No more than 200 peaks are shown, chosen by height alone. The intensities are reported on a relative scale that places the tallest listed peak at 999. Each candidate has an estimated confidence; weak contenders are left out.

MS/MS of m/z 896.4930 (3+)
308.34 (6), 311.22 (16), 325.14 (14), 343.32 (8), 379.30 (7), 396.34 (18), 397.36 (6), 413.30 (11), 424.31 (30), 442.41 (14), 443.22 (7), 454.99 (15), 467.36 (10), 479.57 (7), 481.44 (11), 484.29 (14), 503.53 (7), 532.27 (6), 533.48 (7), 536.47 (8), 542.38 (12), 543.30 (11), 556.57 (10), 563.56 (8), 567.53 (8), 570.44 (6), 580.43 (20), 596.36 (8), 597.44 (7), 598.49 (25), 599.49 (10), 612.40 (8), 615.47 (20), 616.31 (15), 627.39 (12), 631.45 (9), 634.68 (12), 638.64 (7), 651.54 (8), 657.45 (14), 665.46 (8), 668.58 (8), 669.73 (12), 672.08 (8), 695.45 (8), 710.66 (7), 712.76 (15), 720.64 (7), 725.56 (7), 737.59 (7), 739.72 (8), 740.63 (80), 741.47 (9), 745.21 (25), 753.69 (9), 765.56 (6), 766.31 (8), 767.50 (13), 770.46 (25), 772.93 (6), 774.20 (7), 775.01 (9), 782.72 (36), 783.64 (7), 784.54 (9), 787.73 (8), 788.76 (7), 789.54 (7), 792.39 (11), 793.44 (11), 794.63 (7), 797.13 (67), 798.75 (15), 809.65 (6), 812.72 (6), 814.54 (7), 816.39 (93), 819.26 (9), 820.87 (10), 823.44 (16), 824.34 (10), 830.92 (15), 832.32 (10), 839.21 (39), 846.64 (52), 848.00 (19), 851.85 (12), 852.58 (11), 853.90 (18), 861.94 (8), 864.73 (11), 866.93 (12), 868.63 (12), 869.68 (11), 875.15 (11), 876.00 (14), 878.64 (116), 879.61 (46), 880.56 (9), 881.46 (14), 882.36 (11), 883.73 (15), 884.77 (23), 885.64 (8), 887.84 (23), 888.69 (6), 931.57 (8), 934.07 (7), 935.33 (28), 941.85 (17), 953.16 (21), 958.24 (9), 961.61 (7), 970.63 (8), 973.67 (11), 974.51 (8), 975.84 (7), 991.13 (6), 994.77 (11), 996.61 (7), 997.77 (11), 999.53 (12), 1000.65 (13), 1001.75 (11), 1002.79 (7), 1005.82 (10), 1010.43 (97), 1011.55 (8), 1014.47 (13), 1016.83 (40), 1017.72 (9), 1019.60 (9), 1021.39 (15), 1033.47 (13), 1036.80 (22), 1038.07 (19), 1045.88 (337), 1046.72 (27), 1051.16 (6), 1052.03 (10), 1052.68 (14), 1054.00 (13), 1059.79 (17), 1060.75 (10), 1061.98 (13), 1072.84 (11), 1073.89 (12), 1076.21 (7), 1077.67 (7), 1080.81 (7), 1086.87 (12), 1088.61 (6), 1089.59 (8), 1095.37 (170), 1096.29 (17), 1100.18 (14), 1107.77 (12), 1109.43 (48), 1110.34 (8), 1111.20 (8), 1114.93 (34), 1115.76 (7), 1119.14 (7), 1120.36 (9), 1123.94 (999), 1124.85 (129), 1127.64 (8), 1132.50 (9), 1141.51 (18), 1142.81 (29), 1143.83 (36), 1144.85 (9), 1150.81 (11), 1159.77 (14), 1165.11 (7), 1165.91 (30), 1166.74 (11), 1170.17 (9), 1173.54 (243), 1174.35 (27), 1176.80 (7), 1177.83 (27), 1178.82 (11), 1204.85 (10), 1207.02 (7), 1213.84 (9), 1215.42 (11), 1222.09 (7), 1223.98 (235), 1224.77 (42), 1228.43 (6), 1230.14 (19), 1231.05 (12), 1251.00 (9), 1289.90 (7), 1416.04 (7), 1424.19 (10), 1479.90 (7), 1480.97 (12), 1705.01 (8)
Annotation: b5-H2O = 424.31, b7 = 598.49, b7 iso1 = 599.49, y12^2+ = 740.63, y6 = 770.46, y21^3+ = 782.72, y13^2+ = 797.13, y22^3+ = 816.39, b17^2+ = 839.21, y14^2+ = 846.64, y17^2+ = 1010.43, y18-H2O^2+ = 1036.80, y18^2+ = 1045.88, y19^2+ = 1095.37, y20^2+ = 1123.94, y21^2+ = 1173.54, y22^2+ = 1223.98
Proposed sequence: AGITVGVADIVVLPDKQQILDEHEK [very high, 99%]
PTMs: none; Molecular formula: C119H199N31O39; Monoisotopic mass: 2686.4541 Da; Matched intensity: 51%; Cleavages seen: 11 of 24; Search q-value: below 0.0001; Precursor neutral mass: 2686.457 Da; Residues whose order the peaks leave open: A1-I3, D9-V11, P14-Q17, Q18-I19, L20-K25

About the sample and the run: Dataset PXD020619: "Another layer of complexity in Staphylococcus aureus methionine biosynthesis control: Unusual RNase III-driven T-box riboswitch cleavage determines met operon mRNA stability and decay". The sample is from Staphylococcus aureus subsp. aureus str. Newman. Cleavage enzyme: trypsin. Fragmentation used: CID. Fragment masses are of low resolution, good to about 0.5 m/z.